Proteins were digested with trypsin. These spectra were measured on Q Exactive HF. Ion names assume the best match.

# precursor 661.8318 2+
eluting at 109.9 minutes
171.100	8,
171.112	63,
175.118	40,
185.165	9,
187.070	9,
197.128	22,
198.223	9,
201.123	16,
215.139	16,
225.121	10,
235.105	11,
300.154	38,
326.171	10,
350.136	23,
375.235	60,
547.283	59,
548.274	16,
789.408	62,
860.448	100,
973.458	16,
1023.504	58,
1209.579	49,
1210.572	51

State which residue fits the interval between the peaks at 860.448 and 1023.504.
Delta = 163.056; match: tyrosine (Y) (residue mass 163.063).

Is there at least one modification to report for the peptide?
Modifications to report: none.

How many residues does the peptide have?
12 residues long.

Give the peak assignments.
{"171.11": "b2+", "175.12": "y1+", "187.07": "int GE", "201.12": "int VT", "235.11": "int YA", "300.15": "b3+", "350.14": "int GEY", "375.24": "y3+", "547.28": "y5+", "789.41": "y7+", "860.45": "y8+", "1023.50": "y9+", "1209.58": "y11+", "1210.57": "y11+ isotope"}

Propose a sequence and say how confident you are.
IGEYAELGDVTR
Conf.: almost certain
Competing matches: nothing close

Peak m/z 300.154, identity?
m/z 300.154 is labelled b3+, which refers to the first 3 residues (IGE), charge 1+.

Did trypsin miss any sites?
Missed cleavages: none.

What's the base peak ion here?
The peak at m/z 860.448 is assigned to y8+, which represents the last 8 residues (AELGDVTR), charge 1+.

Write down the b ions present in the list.
b2 and b3.